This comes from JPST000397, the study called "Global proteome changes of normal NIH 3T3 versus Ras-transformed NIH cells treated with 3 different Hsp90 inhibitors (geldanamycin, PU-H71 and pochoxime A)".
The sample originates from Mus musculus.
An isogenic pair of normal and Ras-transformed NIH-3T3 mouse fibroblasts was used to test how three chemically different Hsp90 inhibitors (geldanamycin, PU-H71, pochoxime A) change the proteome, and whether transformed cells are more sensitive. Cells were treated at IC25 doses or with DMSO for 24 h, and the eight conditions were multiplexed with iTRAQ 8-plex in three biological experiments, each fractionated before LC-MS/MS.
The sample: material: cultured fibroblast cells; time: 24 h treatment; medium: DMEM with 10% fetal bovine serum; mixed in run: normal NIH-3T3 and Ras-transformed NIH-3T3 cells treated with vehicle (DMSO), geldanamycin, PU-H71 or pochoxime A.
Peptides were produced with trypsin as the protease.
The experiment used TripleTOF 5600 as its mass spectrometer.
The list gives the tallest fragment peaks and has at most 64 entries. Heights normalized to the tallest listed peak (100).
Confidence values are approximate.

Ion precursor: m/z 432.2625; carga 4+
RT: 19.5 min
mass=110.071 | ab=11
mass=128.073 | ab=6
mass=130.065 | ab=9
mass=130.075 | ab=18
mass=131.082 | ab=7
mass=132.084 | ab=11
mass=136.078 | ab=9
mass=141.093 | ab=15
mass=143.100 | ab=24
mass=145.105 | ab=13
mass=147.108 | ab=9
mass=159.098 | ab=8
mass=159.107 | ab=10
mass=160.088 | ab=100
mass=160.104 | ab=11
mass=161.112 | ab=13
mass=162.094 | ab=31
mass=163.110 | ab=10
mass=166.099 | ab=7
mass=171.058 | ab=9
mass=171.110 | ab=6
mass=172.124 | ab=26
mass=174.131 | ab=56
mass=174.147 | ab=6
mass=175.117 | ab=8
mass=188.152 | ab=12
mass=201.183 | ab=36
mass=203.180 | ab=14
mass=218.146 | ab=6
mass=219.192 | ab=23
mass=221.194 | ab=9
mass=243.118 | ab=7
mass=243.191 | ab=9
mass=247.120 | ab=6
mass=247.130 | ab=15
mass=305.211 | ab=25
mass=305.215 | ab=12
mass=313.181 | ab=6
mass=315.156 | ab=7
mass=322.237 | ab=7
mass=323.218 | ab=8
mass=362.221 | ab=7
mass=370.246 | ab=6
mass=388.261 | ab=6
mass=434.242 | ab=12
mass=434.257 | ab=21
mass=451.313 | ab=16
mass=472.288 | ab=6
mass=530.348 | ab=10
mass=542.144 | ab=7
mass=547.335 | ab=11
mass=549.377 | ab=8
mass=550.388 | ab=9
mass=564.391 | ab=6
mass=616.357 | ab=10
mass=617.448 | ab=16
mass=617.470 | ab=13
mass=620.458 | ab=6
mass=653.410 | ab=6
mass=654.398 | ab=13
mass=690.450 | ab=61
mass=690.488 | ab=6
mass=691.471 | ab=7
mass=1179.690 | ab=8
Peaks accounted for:
| m/z | ion |
|---|---|
| 175.117 | y1 |
| 1179.690 | y8 |
| 434.257 | b1 |
| 547.335 | b2 |
| 616.357 | b3-18 |
| 305.211 | whole tag |
Interpretation: (itraq8)-ELSAATLEK(itraq8)R (confidence 0.50)